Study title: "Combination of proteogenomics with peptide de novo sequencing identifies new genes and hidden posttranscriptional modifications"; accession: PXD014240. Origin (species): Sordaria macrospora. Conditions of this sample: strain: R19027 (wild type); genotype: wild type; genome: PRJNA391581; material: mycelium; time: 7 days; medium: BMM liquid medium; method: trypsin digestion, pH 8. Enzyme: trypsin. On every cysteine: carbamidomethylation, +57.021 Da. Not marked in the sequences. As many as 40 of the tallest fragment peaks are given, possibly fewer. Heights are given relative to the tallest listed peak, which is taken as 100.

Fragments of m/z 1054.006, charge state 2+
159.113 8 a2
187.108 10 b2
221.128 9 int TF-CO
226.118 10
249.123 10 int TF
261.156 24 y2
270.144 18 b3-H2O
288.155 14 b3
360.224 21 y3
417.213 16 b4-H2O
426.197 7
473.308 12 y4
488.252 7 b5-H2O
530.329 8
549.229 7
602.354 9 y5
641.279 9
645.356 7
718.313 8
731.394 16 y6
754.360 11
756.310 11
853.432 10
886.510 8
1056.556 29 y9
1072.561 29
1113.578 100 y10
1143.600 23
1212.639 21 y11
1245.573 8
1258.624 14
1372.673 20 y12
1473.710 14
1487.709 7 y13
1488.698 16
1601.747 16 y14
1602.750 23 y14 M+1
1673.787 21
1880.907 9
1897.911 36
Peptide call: SVTFANDCVGPEVEEIVNK (0.99)
Modifications: only the fixed ones | Formula: C90H143N23O33S | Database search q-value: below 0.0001 | From protein: Phosphoglycerate kinase (SMACR_03048, A0A8S8ZW14) | Taxon: Sordaria macrospora | Neutral mass: 2105.997 Da | Order not shown by the fragments: S1-V2, F4-A5, P11-V13, N18-K19